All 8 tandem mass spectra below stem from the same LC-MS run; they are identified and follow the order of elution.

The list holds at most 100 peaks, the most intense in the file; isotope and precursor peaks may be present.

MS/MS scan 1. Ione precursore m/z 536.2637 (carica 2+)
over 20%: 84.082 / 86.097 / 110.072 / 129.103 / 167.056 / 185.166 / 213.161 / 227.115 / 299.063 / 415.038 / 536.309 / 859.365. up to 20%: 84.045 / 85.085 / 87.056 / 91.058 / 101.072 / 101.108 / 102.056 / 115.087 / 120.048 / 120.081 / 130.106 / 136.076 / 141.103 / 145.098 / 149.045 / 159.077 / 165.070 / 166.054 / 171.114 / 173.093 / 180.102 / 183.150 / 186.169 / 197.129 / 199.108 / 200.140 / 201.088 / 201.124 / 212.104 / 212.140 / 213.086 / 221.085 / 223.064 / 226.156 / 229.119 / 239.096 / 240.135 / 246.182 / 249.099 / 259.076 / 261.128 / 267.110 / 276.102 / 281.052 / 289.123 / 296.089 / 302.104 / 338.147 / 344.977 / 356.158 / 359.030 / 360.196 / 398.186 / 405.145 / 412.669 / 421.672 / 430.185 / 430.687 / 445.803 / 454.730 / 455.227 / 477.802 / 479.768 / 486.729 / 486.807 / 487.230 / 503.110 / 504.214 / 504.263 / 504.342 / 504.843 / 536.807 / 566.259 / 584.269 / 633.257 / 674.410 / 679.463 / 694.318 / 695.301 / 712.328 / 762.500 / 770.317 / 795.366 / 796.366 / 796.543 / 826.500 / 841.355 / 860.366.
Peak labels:
227.12  y2 +HA
356.16  y3 +E
455.23  y4 +V
584.27  y5 +E
712.33  y6 +Q
859.37  y7 +M[+15.9949]
430.19  y7++
486.73  y8++ +I
213.16  b2 +VI
360.20  b3 +M[+15.9949]
338.15  y3-H2O
566.26  y5-H2O
694.32  y6-H2O
695.30  y6-NH3
795.37  y7-CH4SO
841.36  y7-H2O
398.19  y7-CH4SO++
421.67  y7-NH3++
454.73  y8-CH4SO++
185.17  a2
504.26  prec-CH4SO++
405.15  M[+15.9949]QE internal
504.21  M[+15.9949]QEV internal
84.05  imm(E-H2O)
86.10  imm(L/I)
101.07  imm(Q)
102.06  imm(E)
110.07  imm(H)
186.17  a2 isotope
430.69  y7++ isotope
487.23  y8++ isotope
796.37  y7-CH4SO isotope
860.37  y7 isotope
Suggested sequence: VIM[+15.9949]QEVEHA
Estimated confidence: near certain
Other contenders: -
Modified residues: oxidation on M3 | Calculated monoisotopic mass: 1070.5066 Da | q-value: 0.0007 | Taxon: Homo sapiens | Stretches of unproven order: H8-A9

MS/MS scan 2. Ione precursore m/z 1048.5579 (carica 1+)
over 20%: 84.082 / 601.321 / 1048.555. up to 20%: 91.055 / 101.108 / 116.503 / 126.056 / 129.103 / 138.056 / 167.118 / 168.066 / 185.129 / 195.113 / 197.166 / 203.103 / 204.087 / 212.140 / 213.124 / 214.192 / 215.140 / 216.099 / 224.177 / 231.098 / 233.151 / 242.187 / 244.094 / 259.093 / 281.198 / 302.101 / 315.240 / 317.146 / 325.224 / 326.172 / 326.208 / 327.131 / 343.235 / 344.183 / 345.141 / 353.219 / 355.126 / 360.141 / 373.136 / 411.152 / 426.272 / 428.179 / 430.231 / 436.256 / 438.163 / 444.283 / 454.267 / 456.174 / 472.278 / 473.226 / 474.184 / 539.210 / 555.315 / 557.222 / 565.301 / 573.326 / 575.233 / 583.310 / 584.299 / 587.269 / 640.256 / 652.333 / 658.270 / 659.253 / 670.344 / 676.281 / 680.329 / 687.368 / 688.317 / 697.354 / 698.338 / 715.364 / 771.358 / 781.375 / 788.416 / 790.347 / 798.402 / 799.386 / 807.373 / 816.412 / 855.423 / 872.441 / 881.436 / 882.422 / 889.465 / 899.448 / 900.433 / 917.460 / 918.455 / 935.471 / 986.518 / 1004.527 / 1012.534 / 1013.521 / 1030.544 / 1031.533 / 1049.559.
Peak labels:
233.15  y2 +TL
807.37  y7
242.19  b2 +KL
343.24  b3 +T
472.28  b4 +E
601.32  b5 +E
715.36  b6 +N
816.41  b7 +T
917.46  b8 +T
215.14  y2-H2O
430.23  y4-H2O
688.32  y6-H2O
790.35  y7-NH3
454.27  b4-H2O
583.31  b5-H2O
584.30  b5-NH3
697.35  b6-H2O
698.34  b6-NH3
798.40  b7-H2O
799.39  b7-NH3
899.45  b8-H2O
900.43  b8-NH3
101.11  a1
214.19  a2
315.24  a3
444.28  a4
573.33  a5
687.37  a6
788.42  a7
889.47  a8
1030.54  prec-H2O
1031.53  prec-NH3
1048.56  prec
317.15  NTT internal
326.17  LTE-H2O internal
327.13  ENT-H2O internal
344.18  LTE internal
345.14  ENT internal
355.13  EEN-H2O internal
360.14  TEE internal
373.14  EEN internal
473.23  LTEE internal
474.18  TEEN internal
84.08  imm(K-NH3)
918.46  b8 isotope
1049.56  prec isotope
Suggested sequence: KLTEENTTL
Estimated confidence: near certain
Other contenders: -
Modified residues: none | Calculated monoisotopic mass: 1047.5448 Da | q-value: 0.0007 | Taxon: Homo sapiens | Stretches of unproven order: K1-L2

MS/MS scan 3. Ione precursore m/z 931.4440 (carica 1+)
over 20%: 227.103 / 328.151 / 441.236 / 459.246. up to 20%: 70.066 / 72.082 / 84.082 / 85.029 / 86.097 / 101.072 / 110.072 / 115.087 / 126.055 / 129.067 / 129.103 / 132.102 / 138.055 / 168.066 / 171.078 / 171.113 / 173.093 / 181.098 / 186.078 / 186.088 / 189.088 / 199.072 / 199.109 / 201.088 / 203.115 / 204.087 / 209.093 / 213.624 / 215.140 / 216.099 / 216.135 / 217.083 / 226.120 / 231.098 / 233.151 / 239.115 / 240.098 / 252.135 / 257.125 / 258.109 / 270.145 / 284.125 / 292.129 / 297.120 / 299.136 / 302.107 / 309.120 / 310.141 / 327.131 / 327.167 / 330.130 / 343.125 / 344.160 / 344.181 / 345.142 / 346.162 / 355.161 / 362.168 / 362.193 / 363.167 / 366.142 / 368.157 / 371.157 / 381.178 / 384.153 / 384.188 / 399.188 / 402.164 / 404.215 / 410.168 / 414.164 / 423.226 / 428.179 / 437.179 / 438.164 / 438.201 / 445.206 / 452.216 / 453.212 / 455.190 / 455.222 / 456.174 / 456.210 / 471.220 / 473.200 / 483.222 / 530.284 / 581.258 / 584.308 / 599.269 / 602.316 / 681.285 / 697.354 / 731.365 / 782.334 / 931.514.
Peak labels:
132.10  y1 +L
233.15  y2 +T
362.19  y3 +E
459.25  y4 +P
530.28  y5 +A
217.08  b2 +SE
345.14  b3 +Q
402.16  b4 +G
473.20  b5 +A
215.14  y2-H2O
344.18  y3-H2O
441.24  y4-H2O
697.35  y7-H2O
384.15  b4-H2O
455.19  b5-H2O
456.17  b5-NH3
681.29  b7-H2O
782.33  b8-H2O
189.09  a2
445.21  a5
226.12  GAP internal
257.13  QGA internal
310.14  PET-H2O internal
328.15  PET internal
355.16  GAPE internal
399.19  APET internal
70.07  imm(P)
86.10  imm(L/I)
101.07  imm(Q)
Suggested sequence: SEQGAPETL
Estimated confidence: near certain
Other contenders: -
Modified residues: none | Calculated monoisotopic mass: 930.4294 Da | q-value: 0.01 | Taxon: Homo sapiens | Stretches of unproven order: S1-E2

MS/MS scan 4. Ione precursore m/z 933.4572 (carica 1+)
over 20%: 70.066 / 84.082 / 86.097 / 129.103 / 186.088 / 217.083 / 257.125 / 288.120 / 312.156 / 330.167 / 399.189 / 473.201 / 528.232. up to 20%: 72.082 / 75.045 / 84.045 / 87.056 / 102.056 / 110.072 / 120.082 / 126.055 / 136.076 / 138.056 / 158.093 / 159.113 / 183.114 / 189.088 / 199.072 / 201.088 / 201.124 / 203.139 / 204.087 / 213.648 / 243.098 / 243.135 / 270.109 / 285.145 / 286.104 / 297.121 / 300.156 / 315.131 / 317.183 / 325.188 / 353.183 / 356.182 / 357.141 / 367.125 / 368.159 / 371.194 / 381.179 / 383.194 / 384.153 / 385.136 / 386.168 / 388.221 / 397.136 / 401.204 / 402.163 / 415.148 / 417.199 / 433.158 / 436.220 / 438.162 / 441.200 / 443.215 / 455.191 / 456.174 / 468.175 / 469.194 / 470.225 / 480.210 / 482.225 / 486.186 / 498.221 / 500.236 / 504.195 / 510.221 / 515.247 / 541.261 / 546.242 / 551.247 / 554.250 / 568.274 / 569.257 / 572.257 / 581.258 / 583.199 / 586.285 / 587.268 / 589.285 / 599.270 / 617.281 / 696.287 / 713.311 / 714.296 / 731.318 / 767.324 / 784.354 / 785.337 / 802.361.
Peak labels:
203.14  y2 +AL
317.18  y3 +N
388.22  y4 +A
217.08  b2 +SE
330.17  b3 +L
417.20  b4 +S
546.24  b5 +E
617.28  b6 +A
731.32  b7 +N
802.36  b8 +A
371.19  y4-NH3
500.24  y5-NH3
586.29  y6-H2O
587.27  y6-NH3
399.19  b4-H2O
528.23  b5-H2O
599.27  b6-H2O
713.31  b7-H2O
714.30  b7-NH3
784.35  b8-H2O
785.34  b8-NH3
189.09  a2
589.29  a6
257.13  ANA internal
270.11  SEA-H2O internal
288.12  SEA internal
297.12  EAN-H2O internal
315.13  EAN internal
386.17  EANA internal
401.20  LSEA internal
402.16  SEAN internal
84.05  imm(E-H2O)
86.10  imm(L/I)
87.06  imm(N)
102.06  imm(E)
Suggested sequence: SELSEANAL
Estimated confidence: near certain
Other contenders: -
Modified residues: none | Calculated monoisotopic mass: 932.4451 Da | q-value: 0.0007 | Taxon: Homo sapiens | Stretches of unproven order: S1-E2

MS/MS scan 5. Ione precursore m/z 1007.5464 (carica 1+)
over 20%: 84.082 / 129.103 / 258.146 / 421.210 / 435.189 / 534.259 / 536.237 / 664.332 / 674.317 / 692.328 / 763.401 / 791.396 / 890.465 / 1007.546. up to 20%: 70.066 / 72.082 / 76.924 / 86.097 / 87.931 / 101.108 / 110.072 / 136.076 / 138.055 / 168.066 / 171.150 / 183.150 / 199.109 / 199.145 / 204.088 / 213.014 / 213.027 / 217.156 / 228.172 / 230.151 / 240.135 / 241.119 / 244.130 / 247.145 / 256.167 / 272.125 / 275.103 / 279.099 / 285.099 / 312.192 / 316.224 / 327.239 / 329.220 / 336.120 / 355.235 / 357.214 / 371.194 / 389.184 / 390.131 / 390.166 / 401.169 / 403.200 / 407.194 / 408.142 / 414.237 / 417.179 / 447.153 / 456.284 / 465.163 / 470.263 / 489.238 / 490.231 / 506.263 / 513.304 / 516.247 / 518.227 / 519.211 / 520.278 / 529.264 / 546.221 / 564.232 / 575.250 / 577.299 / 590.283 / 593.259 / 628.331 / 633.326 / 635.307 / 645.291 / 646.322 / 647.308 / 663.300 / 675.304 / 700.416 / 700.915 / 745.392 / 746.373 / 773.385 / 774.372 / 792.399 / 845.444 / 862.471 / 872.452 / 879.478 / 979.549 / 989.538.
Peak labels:
217.16  y2 +VV
316.22  y3 +V
258.15  b2 +KE
421.21  b3 +Y
536.24  b4 +D
593.26  b5 +G
692.33  b6 +V
791.40  b7 +V
890.47  b8 +V
199.15  y2-H2O
518.23  b4-H2O
519.21  b4-NH3
575.25  b5-H2O
674.32  b6-H2O
675.30  b6-NH3
773.39  b7-H2O
774.37  b7-NH3
872.45  b8-H2O
101.11  a1
230.15  a2
664.33  a6
763.40  a7
862.47  a8
989.54  prec-H2O
1007.55  prec
256.17  GVV internal
272.13  DGV internal
279.10  YD internal
336.12  YDG internal
355.24  GVVV internal
371.19  DGVV internal
390.13  EYD-H2O internal
408.14  EYD internal
435.19  YDGV internal
465.16  EYDG internal
72.08  imm(V)
84.08  imm(K-NH3)
136.08  imm(Y)
792.40  b7 isotope
Suggested sequence: KEYDGVVVV
Estimated confidence: near certain
Other contenders: -
Modified residues: none | Calculated monoisotopic mass: 1006.5335 Da | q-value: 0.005 | Taxon: Homo sapiens | Stretches of unproven order: K1-E2

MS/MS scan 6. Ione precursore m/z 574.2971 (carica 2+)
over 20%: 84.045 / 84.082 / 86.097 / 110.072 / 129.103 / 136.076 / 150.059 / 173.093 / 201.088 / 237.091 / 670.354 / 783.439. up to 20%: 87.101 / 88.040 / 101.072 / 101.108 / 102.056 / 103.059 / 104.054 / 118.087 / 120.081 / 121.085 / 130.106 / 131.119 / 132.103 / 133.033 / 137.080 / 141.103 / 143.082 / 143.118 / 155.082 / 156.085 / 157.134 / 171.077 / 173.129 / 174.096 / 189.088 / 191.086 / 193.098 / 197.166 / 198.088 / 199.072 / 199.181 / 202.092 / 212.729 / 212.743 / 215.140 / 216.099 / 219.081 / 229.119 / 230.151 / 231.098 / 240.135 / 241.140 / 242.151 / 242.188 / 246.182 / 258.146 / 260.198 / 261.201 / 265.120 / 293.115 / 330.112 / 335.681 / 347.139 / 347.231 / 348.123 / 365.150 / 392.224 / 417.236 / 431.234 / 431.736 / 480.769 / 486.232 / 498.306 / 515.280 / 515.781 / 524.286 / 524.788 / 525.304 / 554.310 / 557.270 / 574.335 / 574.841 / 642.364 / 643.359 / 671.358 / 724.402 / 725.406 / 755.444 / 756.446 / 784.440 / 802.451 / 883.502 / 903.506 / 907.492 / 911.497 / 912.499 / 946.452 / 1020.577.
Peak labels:
150.06  y1 +M
237.09  y2 +S
365.15  y3 +Q
486.23  b4
557.27  b5 +A
670.35  b6 +L
335.68  b6++
783.44  b7 +L
392.22  b7++
911.50  b8 +Q
219.08  y2-H2O
347.14  y3-H2O
348.12  y3-NH3
642.36  a6
755.44  a7
883.50  a8
84.05  imm(E-H2O)
86.10  imm(L/I)
101.07  imm(Q)
102.06  imm(E)
104.05  imm(M)
87.10  imm(L/I) isotope
103.06  imm(E) isotope
671.36  b6 isotope
756.45  a7 isotope
784.44  b7 isotope
912.50  b8 isotope
Suggested sequence: REAEALLQSM
Estimated confidence: near certain
Other contenders: -
Modified residues: none | Calculated monoisotopic mass: 1146.5703 Da | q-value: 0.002 | Taxon: Homo sapiens | Stretches of unproven order: R1-E4

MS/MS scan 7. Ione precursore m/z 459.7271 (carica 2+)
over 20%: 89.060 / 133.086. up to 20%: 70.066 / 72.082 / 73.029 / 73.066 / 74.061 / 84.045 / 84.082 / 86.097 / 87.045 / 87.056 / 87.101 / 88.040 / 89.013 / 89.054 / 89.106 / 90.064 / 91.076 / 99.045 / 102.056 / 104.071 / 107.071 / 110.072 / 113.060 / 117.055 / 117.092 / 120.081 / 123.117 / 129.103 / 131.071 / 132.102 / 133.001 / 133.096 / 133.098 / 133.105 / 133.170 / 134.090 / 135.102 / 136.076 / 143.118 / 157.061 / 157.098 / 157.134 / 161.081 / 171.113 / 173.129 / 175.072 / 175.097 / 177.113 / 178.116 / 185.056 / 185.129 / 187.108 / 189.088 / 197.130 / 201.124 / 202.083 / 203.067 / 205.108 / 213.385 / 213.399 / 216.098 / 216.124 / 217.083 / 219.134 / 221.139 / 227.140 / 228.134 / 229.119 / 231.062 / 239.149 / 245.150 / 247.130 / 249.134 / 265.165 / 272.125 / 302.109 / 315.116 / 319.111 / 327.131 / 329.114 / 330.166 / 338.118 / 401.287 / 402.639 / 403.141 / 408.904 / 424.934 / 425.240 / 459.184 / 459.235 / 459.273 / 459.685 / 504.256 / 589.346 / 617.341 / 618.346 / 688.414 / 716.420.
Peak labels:
132.10  y1 +L
247.13  y2 +D
217.08  b2 +SE
330.17  b3 +I
229.12  y2-H2O
189.09  a2
72.08  imm(V)
84.05  imm(E-H2O)
86.10  imm(L/I)
88.04  imm(D)
102.06  imm(E)
87.10  imm(L/I) isotope
Suggested sequence: SEIAGVDDL
Estimated confidence: very likely
Other contenders: -
Modified residues: none | Calculated monoisotopic mass: 917.4342 Da | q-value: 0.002 | Taxon: Homo sapiens | Stretches of unproven order: S1-E2, A4-D7

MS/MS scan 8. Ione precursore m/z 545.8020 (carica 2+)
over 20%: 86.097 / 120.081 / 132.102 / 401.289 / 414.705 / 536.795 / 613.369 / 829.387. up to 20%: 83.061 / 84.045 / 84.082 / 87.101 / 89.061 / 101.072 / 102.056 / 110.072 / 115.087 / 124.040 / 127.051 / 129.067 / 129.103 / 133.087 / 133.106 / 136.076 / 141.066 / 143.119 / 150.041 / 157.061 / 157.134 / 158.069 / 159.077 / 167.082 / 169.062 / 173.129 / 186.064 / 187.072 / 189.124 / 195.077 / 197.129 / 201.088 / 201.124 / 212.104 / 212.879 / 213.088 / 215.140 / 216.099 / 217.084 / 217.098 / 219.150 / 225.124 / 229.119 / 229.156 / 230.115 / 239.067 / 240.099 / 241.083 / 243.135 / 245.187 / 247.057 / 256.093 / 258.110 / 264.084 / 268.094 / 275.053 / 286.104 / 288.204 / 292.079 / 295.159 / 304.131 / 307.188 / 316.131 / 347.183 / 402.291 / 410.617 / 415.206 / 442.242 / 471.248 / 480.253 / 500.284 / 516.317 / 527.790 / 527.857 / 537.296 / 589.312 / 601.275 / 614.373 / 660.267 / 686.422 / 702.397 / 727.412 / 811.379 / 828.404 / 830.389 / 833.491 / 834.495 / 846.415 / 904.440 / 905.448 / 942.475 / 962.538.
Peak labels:
132.10  y1 +L
245.19  y2 +I
686.42  y6
833.49  y7 +F
962.54  y8 +E
258.11  b2 +QE
846.42  b7
480.25  b8++ +I
240.10  b2-H2O
241.08  b2-NH3
601.28  b5-NH3
828.40  b7-H2O
829.39  b7-NH3
414.71  b7-H2O++
942.48  b8-NH3
471.25  b8-H2O++
101.07  a1
230.12  a2
536.80  prec-H2O++
201.12  ID-CO internal
229.12  ID internal
442.24  GRID internal
84.05  imm(E-H2O)
86.10  imm(L/I)
102.06  imm(E)
120.08  imm(F)
87.10  imm(L/I) isotope
133.11  y1 isotope
415.21  b7-H2O++ isotope
537.30  prec-H2O++ isotope
830.39  b7-NH3 isotope
834.50  y7 isotope
Suggested sequence: QEFGRIDIL
Estimated confidence: near certain
Other contenders: -
Modified residues: none | Calculated monoisotopic mass: 1089.5819 Da | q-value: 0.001 | Taxon: Homo sapiens | Stretches of unproven order: G4-D7

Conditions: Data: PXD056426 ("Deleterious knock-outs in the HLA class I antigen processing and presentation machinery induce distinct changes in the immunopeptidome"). Taxonomy: Homo sapiens. Sample details: strain: HAP1; material: cultured cells; extract: HLA class I immunopeptides (W6/32 immunoprecipitation). The peptides were not produced by a protease digestion step. Fragmentation by HCD; spectra measured on Q Exactive HF.